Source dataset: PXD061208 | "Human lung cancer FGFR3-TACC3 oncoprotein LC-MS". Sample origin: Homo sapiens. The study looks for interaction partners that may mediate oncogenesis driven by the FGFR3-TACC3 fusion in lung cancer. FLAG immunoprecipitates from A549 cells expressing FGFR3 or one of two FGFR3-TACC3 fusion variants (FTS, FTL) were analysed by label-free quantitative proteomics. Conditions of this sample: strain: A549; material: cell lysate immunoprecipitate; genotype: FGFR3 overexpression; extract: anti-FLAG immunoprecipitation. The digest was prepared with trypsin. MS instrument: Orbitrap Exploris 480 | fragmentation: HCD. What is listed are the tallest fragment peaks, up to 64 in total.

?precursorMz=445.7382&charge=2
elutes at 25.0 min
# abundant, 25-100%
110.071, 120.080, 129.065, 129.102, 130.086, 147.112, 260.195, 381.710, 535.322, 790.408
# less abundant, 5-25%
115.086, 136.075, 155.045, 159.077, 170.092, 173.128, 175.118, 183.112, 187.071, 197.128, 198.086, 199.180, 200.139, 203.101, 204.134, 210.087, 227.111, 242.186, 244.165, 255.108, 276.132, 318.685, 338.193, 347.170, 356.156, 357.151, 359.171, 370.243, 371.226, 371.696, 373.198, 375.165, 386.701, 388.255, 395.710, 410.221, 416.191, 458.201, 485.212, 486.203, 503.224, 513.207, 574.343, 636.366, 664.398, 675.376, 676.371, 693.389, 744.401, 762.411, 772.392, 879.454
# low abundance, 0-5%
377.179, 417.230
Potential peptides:
- GAS(-18.01)GTFQLK	80%
- GASGT(-18.01)FQLK	5%
Positional isomers that this scan does not fully resolve.
Precursor neutral mass: 889.462 Da
Matched peaks for the first candidate:
120.080 F immonium
129.065 b2
129.102 y1-H2O
130.086 y1-NH3
147.112 y1
159.077 internal GT
170.092 a3
198.086 b3
227.111 a4
242.186 y2-H2O
255.108 b4
260.195 y2
276.132 internal FQ
318.685 y5^2
338.193 y6-H2O^2
356.156 b5
359.171 internal TFQ-H2O
370.243 y3-H2O
371.226 y3-NH3
373.198 y7-NH3^2
375.165 internal S(-18.01)GTF
377.179 internal TFQ
381.710 y7^2
388.255 y3
417.230 y8^2
485.212 b6-H2O
503.224 b6
535.322 y4
636.366 y5
675.376 y6-H2O
676.371 y6-NH3
693.389 y6
744.401 y7-H2O
762.411 y7